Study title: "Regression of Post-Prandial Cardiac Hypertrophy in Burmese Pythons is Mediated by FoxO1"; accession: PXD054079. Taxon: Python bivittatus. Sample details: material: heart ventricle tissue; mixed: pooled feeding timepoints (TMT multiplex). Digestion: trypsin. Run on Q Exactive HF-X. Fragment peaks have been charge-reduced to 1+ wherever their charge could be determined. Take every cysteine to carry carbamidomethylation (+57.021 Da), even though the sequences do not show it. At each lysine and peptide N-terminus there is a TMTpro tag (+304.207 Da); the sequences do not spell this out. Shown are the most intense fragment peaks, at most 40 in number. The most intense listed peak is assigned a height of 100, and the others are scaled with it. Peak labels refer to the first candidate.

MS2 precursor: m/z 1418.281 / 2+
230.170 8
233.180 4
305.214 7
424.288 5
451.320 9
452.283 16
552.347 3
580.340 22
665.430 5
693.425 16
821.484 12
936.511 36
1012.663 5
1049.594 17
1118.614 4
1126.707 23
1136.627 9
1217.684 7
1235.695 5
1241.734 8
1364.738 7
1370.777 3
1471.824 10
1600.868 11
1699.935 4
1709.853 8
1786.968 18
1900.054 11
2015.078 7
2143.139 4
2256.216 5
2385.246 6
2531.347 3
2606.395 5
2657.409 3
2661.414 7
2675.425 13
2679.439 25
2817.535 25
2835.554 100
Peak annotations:
m/z 451.320: y1 +K
m/z 1012.663: y3 +KE
m/z 1126.707: y4 +N
m/z 1241.734: y5 +D
m/z 1370.777: y6 +E
m/z 1471.824: y7 +T
m/z 1600.868: y8 +E
m/z 1699.935: y9 +V
m/z 1786.968: y10 +S
m/z 1900.054: y11 +I
m/z 2015.078: y12 +D
m/z 2143.139: y13 +Q
m/z 452.283: b1 +F
m/z 580.340: b2 +Q
m/z 693.425: b3 +I
m/z 821.484: b4 +Q
m/z 936.511: b5 +D
m/z 1049.594: b6 +I
m/z 1136.627: b7 +S
m/z 1235.695: b8 +V
m/z 1364.738: b9 +E
m/z 1709.853: b12 +TED
m/z 2256.216: b14 +NK
m/z 2385.246: b15 +E
m/z 1118.614: b7-H2O
m/z 1217.684: b8-H2O
m/z 424.288: a1
m/z 552.347: a2
m/z 665.430: a3
m/z 2835.554: precursor
m/z 305.214: tag ion
Possible sequences: {"FQIQDISVETEDNKEK": 0.99}
Elemental formula: C106[13C]21H206N24[15N]6O41 | Monoisotopic mass: 2834.5483 Da